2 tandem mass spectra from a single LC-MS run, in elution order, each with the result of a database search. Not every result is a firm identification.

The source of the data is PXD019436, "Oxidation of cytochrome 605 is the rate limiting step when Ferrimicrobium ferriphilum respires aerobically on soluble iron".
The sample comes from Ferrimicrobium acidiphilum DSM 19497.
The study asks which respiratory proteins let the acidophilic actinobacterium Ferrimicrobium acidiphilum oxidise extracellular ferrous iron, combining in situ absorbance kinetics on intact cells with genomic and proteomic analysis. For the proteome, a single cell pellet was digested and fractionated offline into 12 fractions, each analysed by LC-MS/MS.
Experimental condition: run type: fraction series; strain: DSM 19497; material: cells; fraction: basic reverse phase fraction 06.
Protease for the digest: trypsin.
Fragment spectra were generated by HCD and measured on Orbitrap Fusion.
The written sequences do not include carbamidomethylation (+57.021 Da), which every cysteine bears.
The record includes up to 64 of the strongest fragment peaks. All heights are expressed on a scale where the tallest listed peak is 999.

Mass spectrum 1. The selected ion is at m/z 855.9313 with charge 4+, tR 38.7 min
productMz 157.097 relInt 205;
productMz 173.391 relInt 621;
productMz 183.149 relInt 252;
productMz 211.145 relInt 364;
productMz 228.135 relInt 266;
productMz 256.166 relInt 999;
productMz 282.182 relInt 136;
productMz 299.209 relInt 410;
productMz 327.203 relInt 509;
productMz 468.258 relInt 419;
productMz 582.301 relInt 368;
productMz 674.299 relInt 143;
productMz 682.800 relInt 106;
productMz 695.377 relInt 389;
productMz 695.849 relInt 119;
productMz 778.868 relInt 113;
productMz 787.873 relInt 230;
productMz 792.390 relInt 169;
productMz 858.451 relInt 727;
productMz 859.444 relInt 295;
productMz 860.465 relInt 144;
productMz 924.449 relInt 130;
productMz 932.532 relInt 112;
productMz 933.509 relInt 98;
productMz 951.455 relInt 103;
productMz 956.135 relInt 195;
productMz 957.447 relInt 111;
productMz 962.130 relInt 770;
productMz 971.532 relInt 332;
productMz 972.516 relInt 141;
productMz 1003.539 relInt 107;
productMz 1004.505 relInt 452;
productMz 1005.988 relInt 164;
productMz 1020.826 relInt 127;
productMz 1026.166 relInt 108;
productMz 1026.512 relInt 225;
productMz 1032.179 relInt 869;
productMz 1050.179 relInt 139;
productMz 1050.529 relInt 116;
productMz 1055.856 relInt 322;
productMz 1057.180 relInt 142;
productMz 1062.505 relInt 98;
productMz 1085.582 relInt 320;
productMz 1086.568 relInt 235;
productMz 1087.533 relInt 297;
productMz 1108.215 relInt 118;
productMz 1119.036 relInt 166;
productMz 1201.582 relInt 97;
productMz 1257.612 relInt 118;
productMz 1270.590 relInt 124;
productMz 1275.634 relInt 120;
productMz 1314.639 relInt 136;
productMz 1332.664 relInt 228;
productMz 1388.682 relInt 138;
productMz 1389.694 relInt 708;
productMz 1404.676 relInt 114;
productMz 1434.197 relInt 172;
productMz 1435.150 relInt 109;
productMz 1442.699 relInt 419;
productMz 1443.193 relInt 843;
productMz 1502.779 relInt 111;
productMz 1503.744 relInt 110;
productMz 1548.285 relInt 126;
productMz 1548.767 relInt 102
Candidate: VGVAPLPTFSGHSYPGYSTIGGW[Trp->Kynurenin]NLYINPHSK (40%)
Peak assignments: b2 (157.097), int(PL-CO) (183.149), int(PL) (211.145), int(NL) (228.135), b3 (256.166), int(APL) (282.182), a4 (299.209), b4 (327.203), y4 (468.258), y5 (582.301), y7 (858.451), y26^3 (962.130), y8 (971.532), y18^2 (1004.505), y28^3 (1032.179), y29^3 (1055.856), y9 (1085.582), y11 (1332.664), y12 (1389.694), y26^2 (1442.699), y26^2 isotope (1443.193), y13 (1502.779)

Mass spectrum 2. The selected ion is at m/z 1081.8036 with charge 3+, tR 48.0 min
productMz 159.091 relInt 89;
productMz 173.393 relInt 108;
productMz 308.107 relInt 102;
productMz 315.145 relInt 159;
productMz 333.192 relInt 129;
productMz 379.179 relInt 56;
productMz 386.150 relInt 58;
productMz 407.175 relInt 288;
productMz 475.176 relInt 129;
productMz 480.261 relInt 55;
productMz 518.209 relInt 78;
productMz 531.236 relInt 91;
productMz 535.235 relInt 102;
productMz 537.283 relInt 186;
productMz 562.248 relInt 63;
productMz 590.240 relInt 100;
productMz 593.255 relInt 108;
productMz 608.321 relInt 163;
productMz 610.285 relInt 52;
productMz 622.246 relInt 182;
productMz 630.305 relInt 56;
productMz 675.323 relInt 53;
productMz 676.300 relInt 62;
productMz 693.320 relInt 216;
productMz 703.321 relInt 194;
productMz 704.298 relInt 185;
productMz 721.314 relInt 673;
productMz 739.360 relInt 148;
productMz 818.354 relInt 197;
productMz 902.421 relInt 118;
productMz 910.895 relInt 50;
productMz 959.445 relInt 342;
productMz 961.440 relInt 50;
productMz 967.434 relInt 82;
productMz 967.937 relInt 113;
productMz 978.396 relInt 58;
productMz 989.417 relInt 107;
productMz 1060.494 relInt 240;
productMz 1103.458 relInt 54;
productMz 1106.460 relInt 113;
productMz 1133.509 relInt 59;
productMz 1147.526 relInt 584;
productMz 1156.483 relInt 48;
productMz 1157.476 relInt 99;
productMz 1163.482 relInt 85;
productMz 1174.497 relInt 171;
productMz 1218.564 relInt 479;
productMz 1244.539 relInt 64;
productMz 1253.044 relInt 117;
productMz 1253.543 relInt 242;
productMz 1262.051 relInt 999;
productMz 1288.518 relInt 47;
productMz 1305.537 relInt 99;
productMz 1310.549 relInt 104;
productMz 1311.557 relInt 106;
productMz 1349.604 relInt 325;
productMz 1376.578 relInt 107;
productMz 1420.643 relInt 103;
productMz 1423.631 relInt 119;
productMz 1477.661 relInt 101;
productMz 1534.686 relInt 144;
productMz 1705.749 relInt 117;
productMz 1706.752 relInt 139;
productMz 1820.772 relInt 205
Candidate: WQCFVPCGAGFLN[Deamidated]GNGGAMASTGYMAGFWK (70%); alternatively WQCFVPCGAGFLNGN[Deamidated]GGAMASTGYMAGFWK (25%)
The doubt is over which residue is modified.
Protein: Uncharacterized protein (FEAC_24950, A0A0D8FU75) | Organism: Ferrimicrobium acidiphilum
Peak assignments for the leading candidate: immonium W (159.091), int(CF) (308.107), b2 (315.145), y2 (333.192), int(PCGA) (386.150), int(CFV) (407.175), b3 (475.176), y3 (480.261), int(QCFV) (535.235), y4 (537.283), int(PCGAGF) (590.240), y5 (608.321), b4 (622.246), a5 (693.320), b5 (721.314), y6 (739.360), y7 (902.421), y18^2 (910.895), y8 (959.445), y19^2 (967.434), y19^2 isotope (967.937), b7 (978.396), y9 (1060.494), b9 (1106.460), y23^2 (1133.509), y10 (1147.526), b10 (1163.482), y11 (1218.564), y25-H2O^2 (1253.044), y25-NH3^2 (1253.543), y25^2 (1262.051), b11 (1310.549), b11 isotope (1311.557), y12 (1349.604), y13 (1420.643), b12 (1423.631), y14 (1477.661), y15 (1534.686), y17 (1705.749), y17 isotope (1706.752), y18 (1820.772)